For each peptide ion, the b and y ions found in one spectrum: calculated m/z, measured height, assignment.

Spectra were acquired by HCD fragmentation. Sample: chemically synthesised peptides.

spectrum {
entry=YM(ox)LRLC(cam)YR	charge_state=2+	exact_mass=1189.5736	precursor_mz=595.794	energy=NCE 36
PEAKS
    (175.119,83) "y1"
    (311.106,17) "b2"
    (338.182,19) "y2"
    (384.203,9) "y5²⁺"
    (424.190,3) "b3"
    (440.745,64) "y6²⁺"
    (498.213,36) "y3"
    (580.291,4) "b4"
    (611.297,100) "y4"
    (853.406,8) "b6"
}

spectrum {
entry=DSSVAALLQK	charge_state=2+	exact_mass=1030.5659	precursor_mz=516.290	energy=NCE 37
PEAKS
    (147.113,14) "y1"
    (203.066,23) "b2"
    (275.171,38) "y2"
    (290.098,11) "b3"
    (388.255,39) "y3"
    (389.167,2) "b4"
    (460.204,2) "b5"
    (501.340,24) "y4"
    (531.241,1) "b6"
    (572.377,40) "y5"
    (643.414,100) "y6"
    (742.482,18) "y7"
    (829.514,14) "y8"
}

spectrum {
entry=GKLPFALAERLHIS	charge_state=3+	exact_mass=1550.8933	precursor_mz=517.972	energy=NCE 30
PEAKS
    (106.050,1) "y1"
    (110.071,7) "Imm-H"
    (186.124,57) "b2"
    (219.134,7) "y2"
    (299.208,38) "b3"
    (356.193,5) "y3"
    (413.233,1) "y7²⁺"
    (469.277,1) "y4"
    (469.775,3) "y8²⁺"
    (505.293,6) "y9²⁺"
    (542.319,2) "b10²⁺"
    (578.827,8) "y10²⁺"
    (598.861,3) "b11²⁺"
    (614.366,3) "b6"
    (625.378,3) "y5"
    (627.354,100) "y11²⁺"
    (667.391,19) "b12²⁺"
    (683.896,28) "y12²⁺"
    (754.421,5) "y6"
    (825.458,13) "y7"
    (938.542,8) "y8"
    (1009.579,10) "y9"
    (1156.647,5) "y10"
}

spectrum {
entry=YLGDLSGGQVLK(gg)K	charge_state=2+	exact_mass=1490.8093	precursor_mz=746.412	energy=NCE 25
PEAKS
    (147.113,24) "y1"
    (277.155,44) "b2"
    (334.176,10) "b3"
    (389.251,32) "y2"
    (449.203,46) "b4"
    (465.772,4) "y8²⁺"
    (502.335,25) "y3"
    (522.314,6) "y9²⁺"
    (562.287,20) "b5"
    (579.828,6) "y10²⁺"
    (601.403,13) "y4"
    (608.338,62) "y11²⁺"
    (649.319,12) "b6"
    (664.880,24) "y12²⁺"
    (706.341,3) "b7"
    (729.462,5) "y5"
    (763.362,2) "b8"
    (786.483,17) "y6"
    (843.505,63) "y7"
    (891.421,4) "b9"
    (930.537,100) "y8"
    (990.489,9) "b10"
    (1043.621,31) "y9"
    (1103.573,6) "b11"
    (1158.648,12) "y10"
    (1215.669,71) "y11"
    (1328.753,2) "y12"
    (1345.711,13) "b12"
}

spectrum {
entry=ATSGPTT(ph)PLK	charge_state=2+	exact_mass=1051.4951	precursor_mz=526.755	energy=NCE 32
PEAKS
    (147.113,33) "y1"
    (173.092,40) "b2"
    (317.146,3) "b4"
    (357.250,38) "y3"
    (368.686,45) "y6²⁺"
    (397.196,10) "y7²⁺"
    (440.712,5) "y8²⁺"
    (491.236,6) "y9²⁺"
    (538.264,5) "y4"
    (639.311,7) "y5"
    (736.364,39) "y6"
    (793.386,46) "y7"
    (880.418,100) "y8"
    (981.465,4) "y9"
}

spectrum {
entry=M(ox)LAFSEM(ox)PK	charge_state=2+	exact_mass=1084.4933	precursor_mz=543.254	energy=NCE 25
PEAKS
    (147.113,1) "y1"
    (244.166,10) "y2"
    (261.127,58) "b2"
    (332.164,49) "b3"
    (391.201,4) "y3"
    (479.232,10) "b4"
    (520.244,10) "y4"
    (607.276,35) "y5"
    (754.344,74) "y6"
    (825.381,100) "y7"
    (842.342,2) "b7"
    (938.465,9) "y8"
}

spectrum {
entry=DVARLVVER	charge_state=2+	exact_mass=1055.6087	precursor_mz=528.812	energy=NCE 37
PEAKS
    (175.119,69) "y1"
    (215.103,23) "b2"
    (278.166,1) "b5²⁺"
    (286.140,4) "b3"
    (304.162,5) "y2"
    (327.700,1) "b6²⁺"
    (386.245,2) "y6²⁺"
    (403.230,11) "y3"
    (421.764,9) "y7²⁺"
    (442.241,10) "b4"
    (471.298,100) "y8²⁺"
    (502.298,20) "y4"
    (555.325,8) "b5"
    (615.382,28) "y5"
    (654.393,17) "b6"
    (753.462,13) "b7"
    (882.504,16) "b8"
}

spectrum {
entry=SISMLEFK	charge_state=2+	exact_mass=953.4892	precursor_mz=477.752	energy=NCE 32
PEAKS
    (147.113,6) "y1"
    (201.123,20) "b2"
    (288.155,3) "b3"
    (294.181,33) "y2"
    (423.224,10) "y3"
    (536.308,16) "y4"
    (667.348,8) "y5"
    (754.380,100) "y6"
}

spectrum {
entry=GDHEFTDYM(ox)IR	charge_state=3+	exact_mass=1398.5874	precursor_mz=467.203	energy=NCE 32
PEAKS
    (173.056,3) "b2"
    (175.119,48) "y1"
    (218.123,1) "y3²⁺"
    (288.203,97) "y2"
    (293.616,2) "b5²⁺"
    (299.655,22) "y4²⁺"
    (310.115,42) "b3"
    (344.140,9) "b6²⁺"
    (401.654,5) "b7²⁺"
    (435.238,100) "y3"
    (439.157,76) "b4"
    (483.185,2) "b8²⁺"
    (586.226,40) "b5"
    (598.302,75) "y4"
    (613.245,1) "b10²⁺"
    (687.273,14) "b6"
    (713.329,45) "y5"
    (802.300,32) "b7"
    (814.376,4) "y6"
    (965.364,7) "b8"
}

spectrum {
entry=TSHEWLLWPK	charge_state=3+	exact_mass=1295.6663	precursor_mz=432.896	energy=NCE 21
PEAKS
    (147.113,10) "y1"
    (215.626,5) "y3²⁺"
    (244.166,87) "y2"
    (272.168,24) "y4²⁺"
    (321.138,23) "b5²⁺"
    (328.710,8) "y5²⁺"
    (377.680,25) "b6²⁺"
    (430.245,74) "y3"
    (455.188,12) "b4"
    (543.329,100) "y4"
    (554.801,7) "y8²⁺"
    (598.317,28) "y9²⁺"
    (641.268,41) "b5"
    (656.413,17) "y5"
    (754.352,38) "b6"
    (867.436,11) "b7"
}

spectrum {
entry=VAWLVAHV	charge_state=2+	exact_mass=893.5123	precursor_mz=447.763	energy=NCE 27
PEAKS
    (118.086,6) "y1"
    (171.113,45) "b2"
    (255.145,34) "y2"
    (326.182,27) "y3"
    (357.192,12) "b3"
    (362.711,21) "y6²⁺"
    (425.251,38) "y4"
    (470.276,7) "b4"
    (538.335,59) "y5"
    (724.414,100) "y6"
    (795.451,42) "y7"
}

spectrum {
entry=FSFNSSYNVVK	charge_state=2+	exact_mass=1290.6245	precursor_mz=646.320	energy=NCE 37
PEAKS
    (147.113,59) "y1"
    (235.108,100) "b2"
    (246.181,70) "y2"
    (345.250,33) "y3"
    (382.176,2) "b3"
    (455.735,1) "y8²⁺"
    (459.293,54) "y4"
    (496.219,3) "b4"
    (583.251,2) "b5"
    (622.356,43) "y5"
    (709.388,51) "y6"
    (796.420,86) "y7"
    (910.463,83) "y8"
    (947.389,1) "b8"
    (1057.531,30) "y9"
    (1144.563,23) "y10"
}

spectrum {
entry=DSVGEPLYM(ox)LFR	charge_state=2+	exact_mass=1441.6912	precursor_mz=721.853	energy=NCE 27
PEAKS
    (175.119,4) "y1"
    (203.066,6) "b2"
    (302.135,5) "b3"
    (322.187,3) "y2"
    (359.156,10) "b4"
    (478.257,28) "y7²⁺"
    (488.199,12) "b5"
    (582.307,3) "y4"
    (620.823,4) "y10²⁺"
    (745.370,8) "y5"
    (858.454,3) "y6"
    (955.507,100) "y7"
    (1084.550,9) "y8"
    (1141.571,37) "y9"
    (1240.639,2) "y10"
}